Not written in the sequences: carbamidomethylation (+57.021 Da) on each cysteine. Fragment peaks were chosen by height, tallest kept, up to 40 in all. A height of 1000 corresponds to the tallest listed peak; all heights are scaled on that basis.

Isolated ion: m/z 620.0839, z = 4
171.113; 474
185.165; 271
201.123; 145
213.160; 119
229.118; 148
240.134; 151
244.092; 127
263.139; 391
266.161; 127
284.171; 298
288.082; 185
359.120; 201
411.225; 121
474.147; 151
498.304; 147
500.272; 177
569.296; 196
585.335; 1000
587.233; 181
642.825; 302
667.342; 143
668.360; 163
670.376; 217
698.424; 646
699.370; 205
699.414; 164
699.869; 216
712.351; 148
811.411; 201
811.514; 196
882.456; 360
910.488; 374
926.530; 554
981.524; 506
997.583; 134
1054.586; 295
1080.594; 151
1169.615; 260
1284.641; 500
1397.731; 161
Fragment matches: b2 (171.113), VI-CO internal (185.165), IS internal (201.123), VI internal (213.160), ID internal (229.118), DGA internal (244.092), y2-H2O (266.161), y2 (284.171), DDG internal (288.082), DDGA internal (359.120), PDVV internal (411.225), y4 (498.304), IEKE internal (500.272), y5 (585.335), y12^2 (642.825), b6 (670.376), y6 (698.424), y13^2 (699.370), y13^2 iso1 (699.869), b8 (882.456), y8 (926.530), b9 (981.524), y10 (1054.586), b10 (1080.594), y11 (1169.615), y12 (1284.641), y13 (1397.731)
Plausible peptides:
- AVIEKEPDVVIDDGADLISTLHK - 99%
Modifications: none; Molecular formula: C109H181N27O38; Monoisotopic mass: 2476.3061 Da; Explained intensity: 75%; Source protein: Adenosylhomocysteinase (ahcY, O67240); Residues: 113-135; Observed mass: 2476.306 Da; Stretches of unproven order: A1-V2, I3-E6, P7-D8, G14-A15, D16-L17, T20-L21, H22-K23

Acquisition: Sample organism: Aquifex aeolicus. Recorded for this sample: strain: VF5; material: cells; medium: SME mineral medium with thiosulfate under H2/CO2; time: late exponential phase; extract: total protein extract (5% SDS), S-Trap digestion. Cleaved with trypsin. Note that the data were acquired on Q Exactive with HCD fragmentation.